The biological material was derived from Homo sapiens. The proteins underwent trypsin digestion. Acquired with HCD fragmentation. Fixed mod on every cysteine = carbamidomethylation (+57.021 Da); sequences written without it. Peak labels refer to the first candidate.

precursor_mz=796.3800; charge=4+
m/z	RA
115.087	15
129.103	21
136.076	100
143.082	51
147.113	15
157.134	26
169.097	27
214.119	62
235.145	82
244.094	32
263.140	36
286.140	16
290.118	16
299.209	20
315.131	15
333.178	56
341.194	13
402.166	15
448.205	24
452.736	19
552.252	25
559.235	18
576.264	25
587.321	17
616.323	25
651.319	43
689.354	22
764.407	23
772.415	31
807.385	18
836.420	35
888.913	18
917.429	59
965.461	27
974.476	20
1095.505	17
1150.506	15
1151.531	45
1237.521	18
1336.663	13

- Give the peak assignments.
  y1 +K = 147.113, y3 +GE = 333.178, y4 +D = 448.205, y5 +Q = 576.264, y6 +L = 689.354, y7 +F = 836.420, y8 +E = 965.461, y9 +W = 1151.531, y11 +GK = 1336.663, y13 2+ +YN = 807.385, y14 2+ +Y = 888.913, y15 2+ +G = 917.429, y19 2+ = 1095.505, b2 +YV = 263.140, b5 +AAM[Oxidation] = 552.252, b6 +V = 651.319, b7 +L = 764.407, y1-H2O = 129.103, y5-NH3 = 559.235, b6-CH4SO = 587.321, a2 = 235.145, int. AA-CO = 115.087, int. AA = 143.082, int. QD = 244.094, int. AAM[Oxidation] = 290.118, int. AAGD = 315.131, Y immonium = 136.076

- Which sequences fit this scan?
  YVAAM[Oxidation]VLSAAGDALGYYNGKWEFLQDGEK - 90%

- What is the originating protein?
  ADP-ribosylhydrolase ARH1 (ADPRH, P54922), residues 4 to 32.

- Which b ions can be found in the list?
  b2, b5, b6 and b7.

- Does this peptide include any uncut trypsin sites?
  1, C-terminal to K20.

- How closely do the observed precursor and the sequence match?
  The deviation from the calculated m/z of 796.3839 is -4.9 ppm.